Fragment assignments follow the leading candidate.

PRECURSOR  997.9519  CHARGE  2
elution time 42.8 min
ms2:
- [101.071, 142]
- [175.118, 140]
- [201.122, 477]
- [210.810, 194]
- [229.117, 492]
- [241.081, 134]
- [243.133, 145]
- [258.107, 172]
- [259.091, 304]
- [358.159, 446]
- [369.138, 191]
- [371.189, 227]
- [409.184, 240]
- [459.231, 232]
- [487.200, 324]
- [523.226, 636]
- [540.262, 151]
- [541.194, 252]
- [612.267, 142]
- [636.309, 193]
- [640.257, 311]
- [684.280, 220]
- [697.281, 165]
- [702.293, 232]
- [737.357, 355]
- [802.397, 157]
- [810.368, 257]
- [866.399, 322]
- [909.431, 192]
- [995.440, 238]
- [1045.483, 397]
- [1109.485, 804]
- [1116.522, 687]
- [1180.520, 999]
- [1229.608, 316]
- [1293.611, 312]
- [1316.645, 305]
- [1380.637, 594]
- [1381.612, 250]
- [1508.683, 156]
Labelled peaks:
175.12: y1 +R
409.18: y3 +SM(ox)
523.23: y4 +N
636.31: y5 +I
737.36: y6 +T
866.40: y7 +E
995.44: y8 +E
1109.49: y9 +N
1180.52: y10 +A
1293.61: y11 +L
1380.64: y12 +S
1508.68: y13 +Q
229.12: b2 +DL
358.16: b3 +E
487.20: b4 +E
702.29: b6 +QS
459.23: y4-CH4SO
802.40: y7-CH4SO
1045.48: y9-CH4SO
1116.52: y10-CH4SO
1229.61: y11-CH4SO
1316.65: y12-CH4SO
810.37: y14-H2O²⁺
684.28: b6-H2O
201.12: a2
241.08: int(EE-H2O)
243.13: int(LE)
258.11: int(EQ)
259.09: int(EE)
101.07: immonium Q
Leading candidate: DLEEQSLANEETINSM(ox)R (prob. 99%)
Modifications: oxidation on M16
Chemical formula: C79H131N23O35S
Calculated monoisotopic mass: 1993.8899 Da
Precursor error: -0.3 ppm
Cleavages seen: 14 of 16
Precursor neutral mass: 1993.889 Da

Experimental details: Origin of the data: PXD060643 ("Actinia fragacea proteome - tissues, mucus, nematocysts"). Sample source (organism): Actinia fragacea. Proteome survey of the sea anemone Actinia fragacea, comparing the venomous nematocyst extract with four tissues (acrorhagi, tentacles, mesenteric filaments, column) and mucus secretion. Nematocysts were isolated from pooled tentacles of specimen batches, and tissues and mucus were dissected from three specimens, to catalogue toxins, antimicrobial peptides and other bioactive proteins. Sample details: extract: SDT buffer protein extract, trypsin digest. enzyme=trypsin. Mass spectrometer used: Q Exactive HF.